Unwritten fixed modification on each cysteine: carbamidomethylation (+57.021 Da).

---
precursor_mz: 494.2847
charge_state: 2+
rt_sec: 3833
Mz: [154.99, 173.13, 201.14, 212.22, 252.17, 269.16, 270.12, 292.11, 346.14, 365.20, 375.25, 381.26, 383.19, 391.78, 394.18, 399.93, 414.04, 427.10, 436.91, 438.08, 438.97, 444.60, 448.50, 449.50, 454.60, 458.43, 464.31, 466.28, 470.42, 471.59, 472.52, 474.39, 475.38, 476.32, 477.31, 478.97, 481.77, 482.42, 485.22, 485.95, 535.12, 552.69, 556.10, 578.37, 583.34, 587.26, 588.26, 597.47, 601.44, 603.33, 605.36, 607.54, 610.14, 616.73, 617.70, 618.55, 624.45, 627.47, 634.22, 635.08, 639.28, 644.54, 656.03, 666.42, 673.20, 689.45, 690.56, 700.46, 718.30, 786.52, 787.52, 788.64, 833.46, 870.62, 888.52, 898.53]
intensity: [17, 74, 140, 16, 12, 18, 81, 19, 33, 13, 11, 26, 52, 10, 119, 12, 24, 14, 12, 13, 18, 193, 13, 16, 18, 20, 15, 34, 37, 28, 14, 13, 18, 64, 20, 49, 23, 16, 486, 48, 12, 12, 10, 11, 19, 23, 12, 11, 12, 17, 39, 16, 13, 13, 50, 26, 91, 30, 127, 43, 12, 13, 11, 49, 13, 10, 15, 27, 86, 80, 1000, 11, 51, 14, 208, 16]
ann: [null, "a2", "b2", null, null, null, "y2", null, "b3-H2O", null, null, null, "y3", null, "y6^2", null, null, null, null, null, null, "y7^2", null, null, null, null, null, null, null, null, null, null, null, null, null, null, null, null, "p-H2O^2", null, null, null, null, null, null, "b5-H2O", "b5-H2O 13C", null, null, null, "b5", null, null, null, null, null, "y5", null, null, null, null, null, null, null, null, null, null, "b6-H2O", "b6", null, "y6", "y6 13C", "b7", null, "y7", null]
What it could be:
  VTYQLLDK[Label:13C(6)15N(2)], 99%
Bonds covered: 6 of 7
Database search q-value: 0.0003
Protein: S1 RNA binding domain protein (NWMN_1969, A0A0H3KHW5)
Protein positions: 564-571
Measured neutral mass: 986.555 Da
Stretches of unproven order: Q4-L5

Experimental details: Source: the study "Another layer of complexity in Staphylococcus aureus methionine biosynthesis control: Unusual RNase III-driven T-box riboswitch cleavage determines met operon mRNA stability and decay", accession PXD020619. The sample derives from Staphylococcus aureus subsp. aureus str. Newman. Protease for the digest: trypsin. Precursor fragmentation: CID. Fragments were measured at unit resolution, so match them within 0.5 m/z.